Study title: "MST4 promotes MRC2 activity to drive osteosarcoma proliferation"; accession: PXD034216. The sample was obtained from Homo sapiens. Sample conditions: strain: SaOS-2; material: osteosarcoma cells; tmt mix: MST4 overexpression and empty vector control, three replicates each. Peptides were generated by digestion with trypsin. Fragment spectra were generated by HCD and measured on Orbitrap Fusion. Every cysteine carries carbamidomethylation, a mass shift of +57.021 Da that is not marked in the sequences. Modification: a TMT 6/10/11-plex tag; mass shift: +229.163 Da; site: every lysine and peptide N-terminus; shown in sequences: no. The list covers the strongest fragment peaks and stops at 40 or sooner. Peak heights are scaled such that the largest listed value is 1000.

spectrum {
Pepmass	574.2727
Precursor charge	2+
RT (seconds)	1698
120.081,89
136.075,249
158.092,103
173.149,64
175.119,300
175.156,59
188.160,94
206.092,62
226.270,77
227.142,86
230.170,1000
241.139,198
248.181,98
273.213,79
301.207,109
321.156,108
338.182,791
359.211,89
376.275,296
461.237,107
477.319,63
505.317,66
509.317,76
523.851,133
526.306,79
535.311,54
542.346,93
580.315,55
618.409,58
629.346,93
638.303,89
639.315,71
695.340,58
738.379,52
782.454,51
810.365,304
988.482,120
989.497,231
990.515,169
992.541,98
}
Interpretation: ACFSDYR - 98%
Elemental formula: C47[13C]4H75N12[15N]O15S; Mass error: -1.9 ppm; Cleavages seen: 5 of 6; Protein's organism: Homo sapiens; Order not fixed by the main ion series: F3-S4
Matched peaks: immonium F = 120.081, immonium Y = 136.075, y1-NH3+ = 158.092, y1+ = 175.119, whole tag = 230.170, a1+ = 273.213, b1+ = 301.207, y2-NH3+ = 321.156, y2+ = 338.182, b2+ = 461.237, a3+ = 580.315, b4+ = 695.340, b5+ = 810.365